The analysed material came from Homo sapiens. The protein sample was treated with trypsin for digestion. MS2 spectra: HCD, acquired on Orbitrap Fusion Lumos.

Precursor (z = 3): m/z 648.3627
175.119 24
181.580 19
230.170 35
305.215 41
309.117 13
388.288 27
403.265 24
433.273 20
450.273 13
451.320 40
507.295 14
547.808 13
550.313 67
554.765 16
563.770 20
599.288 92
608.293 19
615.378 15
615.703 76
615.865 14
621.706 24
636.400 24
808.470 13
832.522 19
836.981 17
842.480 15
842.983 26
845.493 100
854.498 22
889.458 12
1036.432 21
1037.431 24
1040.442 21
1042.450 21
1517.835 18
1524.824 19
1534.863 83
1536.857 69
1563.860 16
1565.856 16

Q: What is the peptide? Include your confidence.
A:
- (+304.21)-QVT(+79.97)QRNPVGQK(+304.21)	high

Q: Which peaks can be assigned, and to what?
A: 451.320 (y1), 636.400 (y3), 832.522 (y5), 615.865 (y8^2), 433.273 (b1), 615.378 (b3-98), 450.273 (b5-98^2), 507.295 (b6-98^2), 615.703 (parent-98^3), 305.215 (tag ion)

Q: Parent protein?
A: RAS guanyl-releasing protein 2 (RASGRP2, Q7LDG7), residues 132 to 142.

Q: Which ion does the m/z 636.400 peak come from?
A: Ion y3 is the peak at m/z 636.400: the last 3 residues (GQK), charge 1+.

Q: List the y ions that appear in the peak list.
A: y1, y3, y5 and y8.